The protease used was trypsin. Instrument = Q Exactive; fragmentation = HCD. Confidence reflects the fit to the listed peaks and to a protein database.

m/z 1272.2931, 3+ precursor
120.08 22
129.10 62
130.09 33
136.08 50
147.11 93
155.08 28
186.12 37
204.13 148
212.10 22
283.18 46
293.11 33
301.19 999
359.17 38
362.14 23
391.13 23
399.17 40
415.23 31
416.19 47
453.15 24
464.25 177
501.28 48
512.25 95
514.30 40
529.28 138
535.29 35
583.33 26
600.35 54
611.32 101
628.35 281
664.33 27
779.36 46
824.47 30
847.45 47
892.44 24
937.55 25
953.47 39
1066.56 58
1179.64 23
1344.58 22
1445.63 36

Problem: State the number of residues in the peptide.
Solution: A total of 34 residues.

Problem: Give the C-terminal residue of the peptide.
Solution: Lysine (K)

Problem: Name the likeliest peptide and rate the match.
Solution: NPFGLVPVLENSQGQLIYESAITC(+57.02)EYLDEAYPGK
Confidence: 0.99

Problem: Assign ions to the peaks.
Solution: immonium F at 120.08, y1-H2O at 129.10, y1-NH3 at 130.09, immonium Y at 136.08, y1 at 147.11, int. PG at 155.08, y2-H2O at 186.12, y2 at 204.13, b2 at 212.10, y3-H2O at 283.18, int. YE at 293.11, y3 at 301.19, b3 at 359.17, int. TC(+57.02)E at 391.13, b4-NH3 at 399.17, int. PFGL at 415.23, b4 at 416.19, int. C(+57.02)EY at 453.15, y4 at 464.25, a5 at 501.28, b5-NH3 at 512.25, int. PFGLV at 514.30, b5 at 529.28, y5 at 535.29, a6 at 600.35, b6-NH3 at 611.32, b6 at 628.35, y6 at 664.33, y7 at 779.36, b8 at 824.47, y8 at 892.44, b9 at 937.55, y11 at 1344.58, y12 at 1445.63

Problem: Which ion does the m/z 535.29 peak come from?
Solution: The identity of the m/z 535.29 peak is y5: the last 5 residues (AYPGK), charge 1+.

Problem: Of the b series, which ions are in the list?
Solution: b2, b3, b4, b5, b6, b8 and b9.